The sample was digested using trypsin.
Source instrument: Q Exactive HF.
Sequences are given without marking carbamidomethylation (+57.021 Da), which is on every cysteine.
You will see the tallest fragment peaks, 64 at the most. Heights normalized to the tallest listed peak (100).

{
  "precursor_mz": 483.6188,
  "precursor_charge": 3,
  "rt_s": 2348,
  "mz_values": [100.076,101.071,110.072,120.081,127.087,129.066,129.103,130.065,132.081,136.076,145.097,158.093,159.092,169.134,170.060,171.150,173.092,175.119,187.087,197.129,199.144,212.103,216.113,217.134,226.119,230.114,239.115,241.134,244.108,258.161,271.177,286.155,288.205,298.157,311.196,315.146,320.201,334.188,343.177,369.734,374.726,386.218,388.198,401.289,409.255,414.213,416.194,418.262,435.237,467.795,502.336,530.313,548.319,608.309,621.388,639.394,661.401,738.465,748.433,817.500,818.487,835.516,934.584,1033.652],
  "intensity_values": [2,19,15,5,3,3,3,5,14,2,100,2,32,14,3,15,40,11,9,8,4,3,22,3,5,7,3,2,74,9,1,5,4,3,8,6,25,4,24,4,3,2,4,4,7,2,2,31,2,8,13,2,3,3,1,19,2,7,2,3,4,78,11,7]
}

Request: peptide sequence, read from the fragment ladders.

Precursor m/z 483.6188, charge 3+, neutral mass 1447.835 Da.

The y-ion series, read from the C-terminus, with a start of 19.018 (water plus a proton):
y1 175.119: +156.101 = R
y2 288.205: +113.086 = L/I
y3 401.289: +113.084 = L/I
y4 502.336: +101.047 = T
y5 639.394: +137.058 = H
y6 738.465: +99.071 = V
y7 835.516: +97.051 = P
y8 934.584: +99.068 = V
y9 1033.652: +99.068 = V
From the end of the y ladder to the whole peptide (MH+): 415.19 = a stretch of undetermined residues

Reading the b ions from the N-terminus, with a proton (1.007) as the start:
b2 173.092: +172.085 = a gap, perhaps A + T
b3 230.114: +57.022 = G
b4 416.194: +186.080 = W

Together the steps give <172.085>GWVVPVHTLLR, with each open stretch written as its mass. Each L may be isoleucine.

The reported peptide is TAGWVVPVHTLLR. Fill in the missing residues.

172.085 Da is TA, whose residues add up to 172.085.
Peptide mass: 1447.830 Da (calculated).

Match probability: 99%
Ion assignments:
101.071  internal AG-CO
110.072  immonium H
129.066  internal AG
145.097  a2
158.093  y1-NH3
159.092  immonium W
169.134  internal VP-CO
171.150  internal VV-CO
173.092  b2
175.119  y1
197.129  internal VP
199.144  internal VV
212.103  b3-H2O
216.113  internal GW-CO
230.114  b3
239.115  internal HT
244.108  internal GW
258.161  internal WV-CO
271.177  y2-NH3
286.155  internal WV
288.205  y2
311.196  y5-H2O²⁺
315.146  internal AGW
320.201  y5²⁺
334.188  internal PVH
343.177  internal GWV
369.734  y6²⁺
388.198  a4
401.289  y3
409.255  y7-H2O²⁺
414.213  internal AGWV
416.194  b4
418.262  y7²⁺
435.237  internal PVHT
467.795  y8²⁺
502.336  y4
548.319  internal PVHTL
621.388  y5-H2O
639.394  y5
661.401  internal PVHTLL
738.465  y6
817.500  y7-H2O
818.487  y7-NH3
835.516  y7
934.584  y8
1033.652  y9